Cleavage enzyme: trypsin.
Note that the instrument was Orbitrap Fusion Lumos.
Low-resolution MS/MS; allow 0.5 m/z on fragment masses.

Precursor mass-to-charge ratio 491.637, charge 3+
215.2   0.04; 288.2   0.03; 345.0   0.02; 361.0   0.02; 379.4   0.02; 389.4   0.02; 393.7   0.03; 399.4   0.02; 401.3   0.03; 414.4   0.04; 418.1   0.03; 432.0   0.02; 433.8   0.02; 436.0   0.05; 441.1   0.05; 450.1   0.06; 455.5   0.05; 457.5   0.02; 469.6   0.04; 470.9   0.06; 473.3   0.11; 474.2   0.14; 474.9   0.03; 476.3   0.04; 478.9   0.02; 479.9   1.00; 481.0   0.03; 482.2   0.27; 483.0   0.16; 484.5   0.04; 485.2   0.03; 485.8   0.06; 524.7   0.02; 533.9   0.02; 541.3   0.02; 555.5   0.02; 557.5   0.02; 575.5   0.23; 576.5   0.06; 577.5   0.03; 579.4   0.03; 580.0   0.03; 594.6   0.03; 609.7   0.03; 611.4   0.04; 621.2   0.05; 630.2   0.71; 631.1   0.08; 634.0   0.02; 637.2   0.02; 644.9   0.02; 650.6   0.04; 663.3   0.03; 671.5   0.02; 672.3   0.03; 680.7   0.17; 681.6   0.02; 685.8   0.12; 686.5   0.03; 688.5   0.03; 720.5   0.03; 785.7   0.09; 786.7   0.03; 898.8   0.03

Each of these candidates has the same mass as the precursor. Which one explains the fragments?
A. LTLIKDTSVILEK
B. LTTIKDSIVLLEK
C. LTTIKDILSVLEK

Option: C; peptide: LTTIKDILSVLEK.

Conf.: near certain, 99%
Labelled peaks:
mz,ion
630.2,y11++
575.5,y5
680.7,y12++
785.7,b7
576.5,y5 isotope
215.2,b2
786.7,b7 isotope
688.5,y6
389.4,y3